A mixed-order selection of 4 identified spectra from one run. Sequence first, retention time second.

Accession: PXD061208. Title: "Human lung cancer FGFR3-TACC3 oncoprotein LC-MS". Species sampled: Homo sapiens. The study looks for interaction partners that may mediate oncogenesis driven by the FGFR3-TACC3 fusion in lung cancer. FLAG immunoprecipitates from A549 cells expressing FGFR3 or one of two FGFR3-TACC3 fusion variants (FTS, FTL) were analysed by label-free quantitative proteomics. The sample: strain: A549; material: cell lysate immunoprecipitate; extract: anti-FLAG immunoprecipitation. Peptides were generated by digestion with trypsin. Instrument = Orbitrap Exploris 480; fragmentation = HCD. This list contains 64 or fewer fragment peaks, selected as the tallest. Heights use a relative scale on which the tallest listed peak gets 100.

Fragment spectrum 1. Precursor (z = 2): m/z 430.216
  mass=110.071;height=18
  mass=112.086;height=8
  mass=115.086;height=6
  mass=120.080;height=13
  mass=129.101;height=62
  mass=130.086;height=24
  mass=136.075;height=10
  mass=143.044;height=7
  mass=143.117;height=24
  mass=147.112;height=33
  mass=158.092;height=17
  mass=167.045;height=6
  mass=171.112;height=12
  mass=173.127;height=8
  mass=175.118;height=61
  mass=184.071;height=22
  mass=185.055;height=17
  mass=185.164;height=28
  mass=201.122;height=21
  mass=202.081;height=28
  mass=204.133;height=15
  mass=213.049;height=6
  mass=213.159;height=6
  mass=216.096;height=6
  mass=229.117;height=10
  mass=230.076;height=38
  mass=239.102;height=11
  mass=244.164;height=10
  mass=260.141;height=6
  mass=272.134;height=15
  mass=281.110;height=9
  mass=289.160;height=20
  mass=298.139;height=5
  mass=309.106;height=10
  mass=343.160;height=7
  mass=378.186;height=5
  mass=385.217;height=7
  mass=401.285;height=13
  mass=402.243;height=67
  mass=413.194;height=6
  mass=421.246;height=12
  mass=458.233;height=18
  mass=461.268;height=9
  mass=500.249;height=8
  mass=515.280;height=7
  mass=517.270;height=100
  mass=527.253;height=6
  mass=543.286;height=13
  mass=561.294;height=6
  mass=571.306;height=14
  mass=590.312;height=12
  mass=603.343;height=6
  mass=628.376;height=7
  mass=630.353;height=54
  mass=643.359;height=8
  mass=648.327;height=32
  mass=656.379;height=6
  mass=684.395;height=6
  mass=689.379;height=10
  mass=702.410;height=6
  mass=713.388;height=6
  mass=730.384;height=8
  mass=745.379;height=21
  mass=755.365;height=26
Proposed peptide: NDLDLNR [0.99]
Fragment annotation: y1 175.118; y2 289.160; y3 402.243; y4 517.270; y5 630.353; y6 745.379; b2 230.076; b3 343.160; y1-NH3 158.092; y2-NH3 272.134; y3-NH3 385.217; b2-NH3 213.049; a2 202.081; int DL-CO 201.122; int DL 229.117; imm R-NH3 112.086
RT: 20.9 min

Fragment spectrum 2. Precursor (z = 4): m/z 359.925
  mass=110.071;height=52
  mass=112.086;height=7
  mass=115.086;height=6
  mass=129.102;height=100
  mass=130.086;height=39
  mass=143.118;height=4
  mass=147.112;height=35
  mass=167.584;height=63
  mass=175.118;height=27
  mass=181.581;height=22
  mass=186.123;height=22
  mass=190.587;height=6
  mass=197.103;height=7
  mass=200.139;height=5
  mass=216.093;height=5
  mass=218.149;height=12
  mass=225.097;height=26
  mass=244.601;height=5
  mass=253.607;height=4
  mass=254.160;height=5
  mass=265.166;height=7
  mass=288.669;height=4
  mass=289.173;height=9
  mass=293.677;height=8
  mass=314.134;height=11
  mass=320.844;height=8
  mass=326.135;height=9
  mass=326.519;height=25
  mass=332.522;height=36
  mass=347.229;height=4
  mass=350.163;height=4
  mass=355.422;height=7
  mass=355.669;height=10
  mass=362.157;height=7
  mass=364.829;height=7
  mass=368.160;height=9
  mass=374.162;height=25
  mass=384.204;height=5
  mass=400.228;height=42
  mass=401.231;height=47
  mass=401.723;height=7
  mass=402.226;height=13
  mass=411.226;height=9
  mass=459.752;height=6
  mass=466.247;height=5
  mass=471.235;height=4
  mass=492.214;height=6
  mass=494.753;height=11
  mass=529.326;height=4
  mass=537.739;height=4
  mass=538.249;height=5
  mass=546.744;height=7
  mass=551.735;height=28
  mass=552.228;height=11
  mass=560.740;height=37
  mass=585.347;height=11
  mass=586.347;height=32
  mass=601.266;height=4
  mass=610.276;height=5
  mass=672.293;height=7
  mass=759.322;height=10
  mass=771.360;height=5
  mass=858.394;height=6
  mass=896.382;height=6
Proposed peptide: HSHSGEERAEVAK [0.99]
Fragment annotation: y1 147.112; y2 218.149; y7++ 401.723; y8++ 466.247; y9++ 494.753; b2 225.097; b3 362.157; b3++ 181.581; b5++ 253.607; b10++ 560.740; b10+++ 374.162; b11++ 610.276; y1-H2O 129.102; y1-NH3 130.086; y2-H2O 200.139; b4-H2O++ 216.093; b5-H2O++ 244.601; b10-H2O++ 551.735; b10-NH3++ 552.228; b11-H2O++ 601.266; a2 197.103; parent-H2O++++ 355.422; parent-NH3++++ 355.669; imm H 110.071; imm R-NH3 112.086
RT: 9.8 min

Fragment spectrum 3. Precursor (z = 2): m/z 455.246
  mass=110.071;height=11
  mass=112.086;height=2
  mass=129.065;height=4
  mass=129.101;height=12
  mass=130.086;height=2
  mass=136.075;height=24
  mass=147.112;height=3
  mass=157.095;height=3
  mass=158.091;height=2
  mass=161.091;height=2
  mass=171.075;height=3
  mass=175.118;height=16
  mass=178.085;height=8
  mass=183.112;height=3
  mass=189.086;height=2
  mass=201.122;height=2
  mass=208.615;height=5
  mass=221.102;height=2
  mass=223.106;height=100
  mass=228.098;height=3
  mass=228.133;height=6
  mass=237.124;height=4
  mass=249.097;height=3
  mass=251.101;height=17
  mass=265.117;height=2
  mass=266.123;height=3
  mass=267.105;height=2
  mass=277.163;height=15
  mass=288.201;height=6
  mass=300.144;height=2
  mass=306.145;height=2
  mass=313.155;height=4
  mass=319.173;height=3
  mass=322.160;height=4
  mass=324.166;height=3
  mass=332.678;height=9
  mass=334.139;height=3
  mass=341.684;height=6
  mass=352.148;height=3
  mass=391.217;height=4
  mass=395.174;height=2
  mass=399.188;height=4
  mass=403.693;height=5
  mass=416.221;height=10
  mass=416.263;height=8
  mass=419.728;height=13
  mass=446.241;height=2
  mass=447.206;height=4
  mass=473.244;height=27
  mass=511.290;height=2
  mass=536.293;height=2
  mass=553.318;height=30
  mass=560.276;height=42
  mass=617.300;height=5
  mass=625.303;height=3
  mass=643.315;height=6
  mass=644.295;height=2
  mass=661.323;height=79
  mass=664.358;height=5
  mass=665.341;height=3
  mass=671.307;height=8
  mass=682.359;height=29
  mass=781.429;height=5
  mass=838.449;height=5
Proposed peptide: AGVEHQLR [0.99]
Fragment annotation: y1 175.118; y2 288.201; y3 416.263; y4 553.318; y4++ 277.163; y5 682.359; y5++ 341.684; y6 781.429; y6++ 391.217; y7 838.449; y7++ 419.728; b2 129.065; b3 228.133; y1-NH3 158.091; y4-NH3 536.293; y5-H2O++ 332.678; parent-H2O++ 446.241; imm H 110.071; imm R-NH3 112.086
RT: 13.4 min

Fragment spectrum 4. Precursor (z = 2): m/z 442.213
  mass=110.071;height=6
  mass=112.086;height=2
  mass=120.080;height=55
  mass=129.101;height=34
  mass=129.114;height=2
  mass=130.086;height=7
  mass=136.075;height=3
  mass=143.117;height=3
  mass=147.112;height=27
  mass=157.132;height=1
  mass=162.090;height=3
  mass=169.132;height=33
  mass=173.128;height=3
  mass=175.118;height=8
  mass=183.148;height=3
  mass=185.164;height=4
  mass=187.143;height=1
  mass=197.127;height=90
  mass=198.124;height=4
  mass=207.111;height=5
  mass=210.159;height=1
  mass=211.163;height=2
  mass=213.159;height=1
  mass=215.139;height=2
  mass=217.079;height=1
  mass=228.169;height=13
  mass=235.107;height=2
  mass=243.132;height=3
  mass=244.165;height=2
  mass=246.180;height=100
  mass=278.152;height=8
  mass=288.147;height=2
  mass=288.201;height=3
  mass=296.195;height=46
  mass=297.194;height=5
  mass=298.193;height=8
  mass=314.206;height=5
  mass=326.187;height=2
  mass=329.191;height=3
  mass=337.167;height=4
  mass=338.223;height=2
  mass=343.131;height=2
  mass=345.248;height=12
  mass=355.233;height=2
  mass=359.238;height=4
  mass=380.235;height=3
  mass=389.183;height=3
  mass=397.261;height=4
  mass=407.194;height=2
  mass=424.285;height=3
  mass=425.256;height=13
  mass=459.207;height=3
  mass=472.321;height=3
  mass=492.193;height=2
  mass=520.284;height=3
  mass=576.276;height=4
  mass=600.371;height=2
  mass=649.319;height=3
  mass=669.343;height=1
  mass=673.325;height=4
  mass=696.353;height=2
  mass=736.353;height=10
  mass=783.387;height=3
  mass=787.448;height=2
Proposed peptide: FSELEMK [0.99]
Fragment annotation: y1 147.112; y2 278.152; y3 407.194; y4 520.284; y5 649.319; y6 736.353; b2 235.107; y1-H2O 129.101; y1-NH3 130.086; y3-H2O 389.183; a2 207.111; int SELE 459.207; imm F 120.080
RT: 27.0 min